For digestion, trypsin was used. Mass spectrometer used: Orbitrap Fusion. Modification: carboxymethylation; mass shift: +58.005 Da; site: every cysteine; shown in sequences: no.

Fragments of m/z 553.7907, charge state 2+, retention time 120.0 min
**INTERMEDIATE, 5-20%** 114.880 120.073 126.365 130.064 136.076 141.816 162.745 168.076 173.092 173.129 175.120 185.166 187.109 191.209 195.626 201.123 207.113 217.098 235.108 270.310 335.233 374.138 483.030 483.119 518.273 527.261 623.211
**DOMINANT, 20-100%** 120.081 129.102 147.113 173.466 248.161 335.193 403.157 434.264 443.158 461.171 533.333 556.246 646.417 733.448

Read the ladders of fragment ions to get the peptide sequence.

Precursor neutral mass is 1105.567 Da (m/z 553.7907, charge state 2+).

y ladder, starting at 19.018 for water plus a proton, read from the C-terminus:
y1 147.113: +128.095 = K
y2 248.161: +101.048 = T
y3 335.193: +87.032 = S
y4 434.264: +99.071 = V
y5 533.333: +99.069 = V
y6 646.417: +113.084 = L/I
y7 733.448: +87.031 = S
The last y ion falls 373.13 short of MH+, which corresponds to residues left unassigned

The b ions, taken from the N-terminus, build up from a proton (1.007):
b 374.138: +373.131 = residues left unassigned
b 461.171: +87.033 = S

So far the sequence reads (373.131 Da)SLVVSTK, with masses in place of the unread parts. Each L may be isoleucine.

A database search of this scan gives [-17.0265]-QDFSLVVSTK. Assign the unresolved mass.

[-17.0265]-QDF accounts for the 373.131 gap (calc. 373.127).
The peptide's calculated mass is 1105.566 Da.

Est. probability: 99%
Assigned peaks: 147.113 -> y1 | 248.161 -> y2 | 335.193 -> y3 | 434.264 -> y4 | 533.333 -> y5 | 646.417 -> y6 | 733.448 -> y7 | 374.138 -> b3 | 461.171 -> b4 | 129.102 -> y1-H2O | 443.158 -> b4-H2O | 556.246 -> b5-H2O | 173.129 -> internal SL-CO | 187.109 -> internal VS | 201.123 -> internal SL | 207.113 -> internal FS-CO | 217.098 -> internal FS-H2O | 235.108 -> internal FS | 120.081 -> immonium F